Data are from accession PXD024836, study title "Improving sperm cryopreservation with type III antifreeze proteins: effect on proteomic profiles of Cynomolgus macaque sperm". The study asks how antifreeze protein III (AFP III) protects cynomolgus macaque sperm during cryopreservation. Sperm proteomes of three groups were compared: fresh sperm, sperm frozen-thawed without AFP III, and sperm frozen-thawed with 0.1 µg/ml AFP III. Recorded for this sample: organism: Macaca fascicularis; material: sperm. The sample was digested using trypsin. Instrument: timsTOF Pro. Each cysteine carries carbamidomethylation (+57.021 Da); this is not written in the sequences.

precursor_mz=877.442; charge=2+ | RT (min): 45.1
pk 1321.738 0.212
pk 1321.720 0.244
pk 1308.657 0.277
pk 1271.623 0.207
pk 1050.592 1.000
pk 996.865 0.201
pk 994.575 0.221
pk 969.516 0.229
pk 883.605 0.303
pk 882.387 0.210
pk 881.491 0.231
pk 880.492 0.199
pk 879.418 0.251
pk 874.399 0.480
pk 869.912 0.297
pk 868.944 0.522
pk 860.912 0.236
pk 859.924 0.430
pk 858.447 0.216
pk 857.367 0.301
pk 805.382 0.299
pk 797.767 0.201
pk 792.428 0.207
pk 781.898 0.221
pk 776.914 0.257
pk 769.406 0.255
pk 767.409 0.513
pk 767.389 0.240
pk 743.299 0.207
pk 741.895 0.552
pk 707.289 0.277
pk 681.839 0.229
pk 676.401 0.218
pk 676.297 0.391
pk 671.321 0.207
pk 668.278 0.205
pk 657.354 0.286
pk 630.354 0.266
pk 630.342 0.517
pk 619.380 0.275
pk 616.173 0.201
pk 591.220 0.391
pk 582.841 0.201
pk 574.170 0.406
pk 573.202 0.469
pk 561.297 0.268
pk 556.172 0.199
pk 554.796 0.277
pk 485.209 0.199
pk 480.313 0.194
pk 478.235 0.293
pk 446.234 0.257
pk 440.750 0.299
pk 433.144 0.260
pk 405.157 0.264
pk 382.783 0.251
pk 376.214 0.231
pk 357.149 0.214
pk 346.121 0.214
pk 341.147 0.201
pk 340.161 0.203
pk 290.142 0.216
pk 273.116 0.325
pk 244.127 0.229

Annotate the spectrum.
y(4) 446.234
y(6) 630.354
y(7) 767.409
y(8) 880.492
y(8)^2 440.750
y(10) 1050.592
y(13) 1321.738
y(15)^2 776.914
b(3) 273.116
b(4) 433.144
b(6) 591.220
b(9) 874.399
b(13) 1308.657
y(2)-NH3 244.127
b(6)-H2O 573.202
b(8)-H2O 743.299
b(9)-NH3 857.367
b(14)-NH3^2 681.839
precursor-NH3^2 868.944

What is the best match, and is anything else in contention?
SNACGTIGLIHAIANNK - almost certain

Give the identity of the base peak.
Ion: y(10). m/z: 1050.592. Corresponds to the last 10 residues (GLIHAIANNK), charge 1+.

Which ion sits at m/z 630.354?
Ion: y(6). m/z: 630.354. Corresponds to the last 6 residues (AIANNK), charge 1+.

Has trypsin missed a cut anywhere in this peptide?
There are none.

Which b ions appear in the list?
b3, b4, b6, b9 and b13.